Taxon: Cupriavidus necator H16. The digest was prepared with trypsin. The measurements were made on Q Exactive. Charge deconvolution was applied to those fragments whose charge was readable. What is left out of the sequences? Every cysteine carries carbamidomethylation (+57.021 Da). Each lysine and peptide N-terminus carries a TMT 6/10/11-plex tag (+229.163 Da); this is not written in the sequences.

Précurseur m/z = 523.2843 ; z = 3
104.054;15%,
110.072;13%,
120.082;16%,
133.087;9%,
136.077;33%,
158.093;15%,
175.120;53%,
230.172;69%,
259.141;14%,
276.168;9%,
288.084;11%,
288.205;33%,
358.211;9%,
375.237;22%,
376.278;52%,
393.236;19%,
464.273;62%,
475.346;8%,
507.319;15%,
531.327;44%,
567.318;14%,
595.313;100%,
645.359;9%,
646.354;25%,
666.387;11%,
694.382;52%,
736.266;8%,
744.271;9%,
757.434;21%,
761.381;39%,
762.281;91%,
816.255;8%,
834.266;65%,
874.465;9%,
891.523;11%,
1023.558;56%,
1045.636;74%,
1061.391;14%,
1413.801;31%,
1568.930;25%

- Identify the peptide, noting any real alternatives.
  YAMVIDDGVVTR - 99%

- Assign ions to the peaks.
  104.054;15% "imm M",
110.072;13% "none",
120.082;16% "none",
133.087;9% "none",
136.077;33% "imm Y",
158.093;15% "y1-NH3",
175.120;53% "y1",
230.172;69% "cleaved tag",
259.141;14% "y2-NH3",
276.168;9% "y2",
288.084;11% "int. DDG",
288.205;33% "none",
358.211;9% "y3-NH3",
375.237;22% "y3",
376.278;52% "none",
393.236;19% "b1",
464.273;62% "b2",
475.346;8% "none",
507.319;15% "none",
531.327;44% "y5",
567.318;14% "a3",
595.313;100% "b3",
645.359;9% "none",
646.354;25% "y6",
666.387;11% "a4",
694.382;52% "b4",
736.266;8% "none",
744.271;9% "none",
757.434;21% "none",
761.381;39% "y7",
762.281;91% "none",
816.255;8% "none",
834.266;65% "none",
874.465;9% "y8",
891.523;11% "none",
1023.558;56% "none",
1045.636;74% "none",
1061.391;14% "none",
1413.801;31% "none",
1568.930;25% "none"

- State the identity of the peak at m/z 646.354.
  The peak at m/z 646.354 is assigned to y6, which represents the last 6 residues (DGVVTR), charge 1+.